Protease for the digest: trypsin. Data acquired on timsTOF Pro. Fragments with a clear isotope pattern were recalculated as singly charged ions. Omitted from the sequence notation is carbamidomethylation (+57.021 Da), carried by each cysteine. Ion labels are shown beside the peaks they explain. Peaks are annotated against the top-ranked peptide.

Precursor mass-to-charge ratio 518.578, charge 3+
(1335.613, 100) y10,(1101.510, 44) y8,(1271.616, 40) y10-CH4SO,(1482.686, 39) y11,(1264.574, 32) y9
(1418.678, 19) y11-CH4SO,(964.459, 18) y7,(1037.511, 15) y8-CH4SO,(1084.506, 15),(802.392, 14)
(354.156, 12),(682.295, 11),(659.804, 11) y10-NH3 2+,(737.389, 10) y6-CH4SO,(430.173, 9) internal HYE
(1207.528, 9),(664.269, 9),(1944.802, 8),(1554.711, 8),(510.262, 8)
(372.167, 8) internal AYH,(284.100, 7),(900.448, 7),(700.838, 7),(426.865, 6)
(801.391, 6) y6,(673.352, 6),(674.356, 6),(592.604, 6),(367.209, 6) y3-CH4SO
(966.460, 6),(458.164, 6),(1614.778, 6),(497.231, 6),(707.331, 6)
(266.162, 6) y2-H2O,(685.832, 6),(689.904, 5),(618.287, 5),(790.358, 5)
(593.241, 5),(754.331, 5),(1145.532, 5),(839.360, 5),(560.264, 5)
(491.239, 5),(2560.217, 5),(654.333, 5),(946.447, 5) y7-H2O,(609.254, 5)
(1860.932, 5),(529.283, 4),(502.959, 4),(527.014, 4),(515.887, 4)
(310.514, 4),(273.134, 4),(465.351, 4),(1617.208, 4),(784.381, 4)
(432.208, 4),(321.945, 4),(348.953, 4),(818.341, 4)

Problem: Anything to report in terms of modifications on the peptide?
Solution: Yes: oxidation on M10.

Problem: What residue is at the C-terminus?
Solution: Lysine, K.

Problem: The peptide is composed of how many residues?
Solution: Number of residues: 12.

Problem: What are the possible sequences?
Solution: AFAYHYELQM[Oxidation]HK
Probability correct: 99%
Not ruled out: none close